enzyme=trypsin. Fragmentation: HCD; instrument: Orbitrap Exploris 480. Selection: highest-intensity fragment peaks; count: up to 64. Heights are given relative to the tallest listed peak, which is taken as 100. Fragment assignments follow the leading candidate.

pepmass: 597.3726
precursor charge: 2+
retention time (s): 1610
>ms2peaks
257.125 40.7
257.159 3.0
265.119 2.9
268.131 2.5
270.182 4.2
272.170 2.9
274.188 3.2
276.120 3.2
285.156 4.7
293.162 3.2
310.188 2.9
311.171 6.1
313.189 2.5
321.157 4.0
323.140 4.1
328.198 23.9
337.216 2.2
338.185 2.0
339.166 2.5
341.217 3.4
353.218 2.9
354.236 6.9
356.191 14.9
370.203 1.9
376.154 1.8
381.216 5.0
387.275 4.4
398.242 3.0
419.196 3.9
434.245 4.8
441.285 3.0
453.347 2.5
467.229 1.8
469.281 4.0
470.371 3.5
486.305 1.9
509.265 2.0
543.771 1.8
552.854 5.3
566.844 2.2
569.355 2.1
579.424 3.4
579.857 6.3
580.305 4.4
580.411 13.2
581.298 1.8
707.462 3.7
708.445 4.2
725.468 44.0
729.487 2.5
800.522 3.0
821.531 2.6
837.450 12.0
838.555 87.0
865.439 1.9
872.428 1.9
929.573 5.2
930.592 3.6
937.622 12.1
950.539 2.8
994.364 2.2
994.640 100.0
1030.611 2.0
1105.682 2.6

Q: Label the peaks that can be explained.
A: y2 = 274.188 | y3 = 387.275 | y6 = 725.468 | y7 = 838.555 | y8 = 937.622 | y9 = 994.640 | b3 = 257.125 | b4 = 356.191 | b5 = 469.281 | y2-NH3 = 257.159 | y6-NH3 = 708.445 | y7-NH3 = 821.531 | y10-NH3 = 1105.682 | b4-H2O = 338.185 | b4-NH3 = 339.166 | b6-NH3 = 580.305 | a4 = 328.198 | a5 = 441.285 | internal-GVL = 270.182 | internal-QGV = 285.156 | internal-VLQ = 341.217 | internal-QGVL = 398.242

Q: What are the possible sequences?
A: AQGVLQPILVR
How sure: very high

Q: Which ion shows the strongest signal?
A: The m/z 994.640 peak is y9, meaning the last 9 residues (GVLQPILVR), charge 1+.